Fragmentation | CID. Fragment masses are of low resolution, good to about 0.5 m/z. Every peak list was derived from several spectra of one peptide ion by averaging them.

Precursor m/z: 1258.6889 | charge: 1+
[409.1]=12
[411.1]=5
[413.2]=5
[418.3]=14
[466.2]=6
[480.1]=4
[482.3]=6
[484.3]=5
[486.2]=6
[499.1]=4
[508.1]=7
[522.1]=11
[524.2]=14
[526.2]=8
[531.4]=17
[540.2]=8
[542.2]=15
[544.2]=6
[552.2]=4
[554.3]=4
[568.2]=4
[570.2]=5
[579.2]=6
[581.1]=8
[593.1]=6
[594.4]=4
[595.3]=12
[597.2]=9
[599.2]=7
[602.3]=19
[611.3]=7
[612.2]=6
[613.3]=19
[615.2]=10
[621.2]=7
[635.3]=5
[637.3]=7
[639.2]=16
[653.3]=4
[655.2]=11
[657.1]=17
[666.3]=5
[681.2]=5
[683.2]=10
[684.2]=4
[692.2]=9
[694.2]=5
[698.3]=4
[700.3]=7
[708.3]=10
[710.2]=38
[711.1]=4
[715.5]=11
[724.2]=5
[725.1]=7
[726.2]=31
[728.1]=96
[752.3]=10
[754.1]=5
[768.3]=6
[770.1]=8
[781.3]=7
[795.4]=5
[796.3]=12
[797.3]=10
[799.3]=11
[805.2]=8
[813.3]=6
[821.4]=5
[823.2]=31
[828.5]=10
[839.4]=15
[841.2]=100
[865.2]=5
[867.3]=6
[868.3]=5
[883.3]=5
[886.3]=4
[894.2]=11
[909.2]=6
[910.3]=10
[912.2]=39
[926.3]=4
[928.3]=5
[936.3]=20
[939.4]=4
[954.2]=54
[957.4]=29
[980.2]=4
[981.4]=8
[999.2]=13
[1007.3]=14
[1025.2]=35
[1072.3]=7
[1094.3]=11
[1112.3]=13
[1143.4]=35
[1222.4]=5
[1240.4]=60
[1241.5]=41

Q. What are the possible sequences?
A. DADELLAILASK, 0.99

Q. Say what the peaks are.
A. y6 at 602.3, b6-H2O at 639.2, b6 at 657.1, b7-H2O at 710.2, b7-H2O iso1 at 711.1, b7 at 728.1, b8-H2O at 823.2, y8 at 828.5, b8 at 841.2, b9-H2O at 936.3, b9 at 954.2, y9 at 957.4, b10-H2O at 1007.3, b10 at 1025.2, b11-H2O at 1094.3, b11 at 1112.3, y11 at 1143.4, precursor-H2O at 1240.4

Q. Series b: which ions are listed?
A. b6, b7, b8, b9, b10 and b11.

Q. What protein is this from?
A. Trehalose-6-phosphate hydrolase (treC, P28904), residues 397 to 408.

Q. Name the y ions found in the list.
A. y6, y8, y9 and y11.